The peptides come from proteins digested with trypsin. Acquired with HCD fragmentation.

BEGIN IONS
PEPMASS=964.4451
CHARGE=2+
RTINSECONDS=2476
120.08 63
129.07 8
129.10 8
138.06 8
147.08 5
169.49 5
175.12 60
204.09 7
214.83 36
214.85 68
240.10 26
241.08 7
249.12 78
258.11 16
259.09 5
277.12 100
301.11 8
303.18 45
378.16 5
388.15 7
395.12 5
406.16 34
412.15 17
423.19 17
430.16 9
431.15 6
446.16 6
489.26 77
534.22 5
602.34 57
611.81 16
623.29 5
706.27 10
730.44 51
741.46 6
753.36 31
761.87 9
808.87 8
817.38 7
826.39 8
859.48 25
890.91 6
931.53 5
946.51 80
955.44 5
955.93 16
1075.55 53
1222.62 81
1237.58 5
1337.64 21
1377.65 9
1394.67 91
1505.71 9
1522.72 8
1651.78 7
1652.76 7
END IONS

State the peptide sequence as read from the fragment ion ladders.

Precursor m/z = 964.4451, charge = 2+, neutral mass = 1926.876 Da.

y series, read from the C-terminus, starting from water plus a proton (19.018):
y1 175.12: +156.10 = R
y2 303.18: +128.06 = Q
y3 489.26: +186.08 = W
y4 602.34: +113.08 = L/I
y5 730.44: +128.10 = K
y6 859.48: +129.04 = E
y7 946.51: +87.03 = S
y8 1075.55: +129.04 = E
y9 1222.62: +147.07 = F
y10 1337.64: +115.02 = D
y11 1394.67: +57.03 = G
y12 1522.72: +128.05 = Q
y13 1651.78: +129.06 = E
Last y ion to whole peptide (MH+): 276.10 = a gap, perhaps E + F

b series, reading in from the N-terminus, initial value a proton (1.007):
b2 277.12: +276.11 = a gap, perhaps E + F
b3 406.16: +129.04 = E
b4 534.22: +128.06 = Q
b6 706.27: +172.05 = a gap, perhaps D + G

The steps fix <276.11>EQGDFESEKLWQR, where a mass stands for residues that they leave open. L is written for L/I.

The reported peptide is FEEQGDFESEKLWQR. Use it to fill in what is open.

Gap 276.11 -> FE (276.111)
Whole peptide: calculated 1926.875 Da, measured 1926.876.

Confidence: very high, 99%
Annotated peaks:
- imm F, 120.08
- y1, 175.12
- int. EQ-H2O, 240.10
- int. EE-H2O, 241.08
- a2, 249.12
- int. EQ, 258.11
- int. EE, 259.09
- b2, 277.12
- int. QGD, 301.11
- y2, 303.18
- a3, 378.16
- b3-H2O, 388.15
- b3, 406.16
- int. EQGD, 430.16
- y3, 489.26
- b4, 534.22
- y4, 602.34
- y9²⁺, 611.81
- b6, 706.27
- y5, 730.44
- y12-NH3²⁺, 753.36
- y12²⁺, 761.87
- y13-H2O²⁺, 817.38
- y13²⁺, 826.39
- y6, 859.48
- y14²⁺, 890.91
- y7, 946.51
- precursor-H2O²⁺, 955.44
- precursor-NH3²⁺, 955.93
- y8, 1075.55
- y9, 1222.62
- y10, 1337.64
- y11-NH3, 1377.65
- y11, 1394.67
- y12-NH3, 1505.71
- y12, 1522.72
- y13, 1651.78